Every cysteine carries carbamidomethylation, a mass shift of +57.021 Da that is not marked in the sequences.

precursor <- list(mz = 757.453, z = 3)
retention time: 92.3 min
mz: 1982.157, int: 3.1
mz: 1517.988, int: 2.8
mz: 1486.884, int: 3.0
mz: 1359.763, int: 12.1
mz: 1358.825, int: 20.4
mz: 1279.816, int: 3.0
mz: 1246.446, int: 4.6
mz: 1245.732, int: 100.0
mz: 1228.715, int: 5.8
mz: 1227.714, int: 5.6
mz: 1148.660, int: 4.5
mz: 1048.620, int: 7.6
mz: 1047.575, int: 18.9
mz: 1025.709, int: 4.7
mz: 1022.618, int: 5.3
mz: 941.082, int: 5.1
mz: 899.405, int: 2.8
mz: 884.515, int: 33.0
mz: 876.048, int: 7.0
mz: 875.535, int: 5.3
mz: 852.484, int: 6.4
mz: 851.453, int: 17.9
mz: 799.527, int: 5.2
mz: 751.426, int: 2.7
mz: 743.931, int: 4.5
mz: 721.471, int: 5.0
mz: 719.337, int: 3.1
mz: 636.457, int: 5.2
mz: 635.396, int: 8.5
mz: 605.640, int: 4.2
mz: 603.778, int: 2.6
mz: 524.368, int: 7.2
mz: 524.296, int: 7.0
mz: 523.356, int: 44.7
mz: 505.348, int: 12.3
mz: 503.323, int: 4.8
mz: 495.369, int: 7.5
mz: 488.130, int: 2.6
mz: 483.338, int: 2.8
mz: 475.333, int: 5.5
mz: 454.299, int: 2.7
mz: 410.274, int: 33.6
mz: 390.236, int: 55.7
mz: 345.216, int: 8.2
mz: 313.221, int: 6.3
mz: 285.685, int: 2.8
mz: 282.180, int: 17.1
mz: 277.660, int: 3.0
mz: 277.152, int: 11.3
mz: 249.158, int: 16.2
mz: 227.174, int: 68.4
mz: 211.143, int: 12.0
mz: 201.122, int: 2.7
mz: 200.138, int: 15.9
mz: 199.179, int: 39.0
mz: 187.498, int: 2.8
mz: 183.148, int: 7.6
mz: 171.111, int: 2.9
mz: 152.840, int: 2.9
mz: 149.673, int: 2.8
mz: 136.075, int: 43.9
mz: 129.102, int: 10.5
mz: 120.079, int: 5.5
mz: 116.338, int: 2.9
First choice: LLYIPLAKLPTPVTDFILSR (strong, 90%)
Molecular formula: C110H180N24O27 | Explained intensity: 62% | Bond coverage: 8 of 19 | From protein: Short-chain dehydrogenase/reductase family 9C member 7 (SDR9C7, Q8NEX9) | Measured neutral mass: 2269.337 Da
Interpreted peaks: 227.17 (b2), 390.24 (b3), 523.36 (int PLAKL), 136.08 (immonium Y), 199.18 (a2), 410.27 (int PLAK), 884.52 (y16(2+)), 1047.58 (y9), 851.45 (y7), 282.18 (int PLA), 249.16 (int LY-28), 200.14 (int AK), 211.14 (int IP), 277.15 (int LY), 635.40 (y5), 183.15 (int IP-28), 1048.62 (b19(2+)), 524.30 (y9(2+)), 313.22 (int LAK), 120.08 (immonium F), 941.08 (y17(2+)), 503.32 (b4), 743.93 (y13(2+)), 1486.88 (y13), 201.12 (int VT)

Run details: Sampled organism(s): Homo sapiens. Digestion of the proteins employed trypsin. Method used for fragmentation: HCD.